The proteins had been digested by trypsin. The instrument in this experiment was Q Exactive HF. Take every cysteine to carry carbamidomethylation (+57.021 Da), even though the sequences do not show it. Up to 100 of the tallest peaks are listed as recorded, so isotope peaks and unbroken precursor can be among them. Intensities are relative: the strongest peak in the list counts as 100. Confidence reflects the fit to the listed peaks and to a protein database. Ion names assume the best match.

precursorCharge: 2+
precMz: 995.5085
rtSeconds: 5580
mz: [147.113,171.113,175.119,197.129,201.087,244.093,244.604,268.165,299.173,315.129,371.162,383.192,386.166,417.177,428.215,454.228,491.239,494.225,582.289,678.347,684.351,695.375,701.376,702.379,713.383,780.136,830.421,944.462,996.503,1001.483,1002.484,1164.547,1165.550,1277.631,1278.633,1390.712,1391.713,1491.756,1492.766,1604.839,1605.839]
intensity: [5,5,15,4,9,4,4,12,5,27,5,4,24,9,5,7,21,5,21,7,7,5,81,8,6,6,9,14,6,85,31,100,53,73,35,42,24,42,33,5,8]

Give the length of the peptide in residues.
18 residues.

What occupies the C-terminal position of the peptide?
Arginine [R].

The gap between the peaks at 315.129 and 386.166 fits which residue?
With a residue mass of 71.037, alanine (A) matches the gap of 71.037.

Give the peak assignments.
[(175.119, "y1 +R"), (491.239, "y4 +GMQ"), (701.376, "y6 +PI"), (830.421, "y7 +E"), (944.462, "y8 +N"), (1001.483, "y9 +G"), (1164.547, "y10 +Y"), (1277.631, "y11 +L"), (1390.712, "y12 +L"), (1491.756, "y13 +T"), (1604.839, "y14 +L"), (201.087, "b2 +AE"), (315.129, "b3 +N"), (386.166, "b4 +A"), (713.383, "b7 +LTL"), (684.351, "y6-NH3"), (582.289, "b6-H2O"), (695.375, "b7-H2O"), (171.113, "internal IG"), (244.093, "internal EN"), (268.165, "internal PIG"), (299.173, "internal NAL"), (428.215, "internal ENAL"), (454.228, "internal NEPI"), (702.379, "y6 isotope"), (1002.484, "y9 isotope"), (1165.550, "y10 isotope"), (1278.633, "y11 isotope"), (1391.713, "y12 isotope"), (1492.766, "y13 isotope"), (1605.839, "y14 isotope")]

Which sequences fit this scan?
1) AENALTLLYGNEPIGMQR (very high)

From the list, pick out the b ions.
b2, b3, b4 and b7.

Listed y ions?
y1, y4, y6, y7, y8, y9, y10, y11, y12, y13 and y14.

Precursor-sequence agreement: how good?
Theory gives m/z 995.5068; the error is then +1.8 ppm.

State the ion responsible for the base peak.
At m/z 1164.547 the ion is y10, which denotes the last 10 residues (YGNEPIGMQR), charge 1+.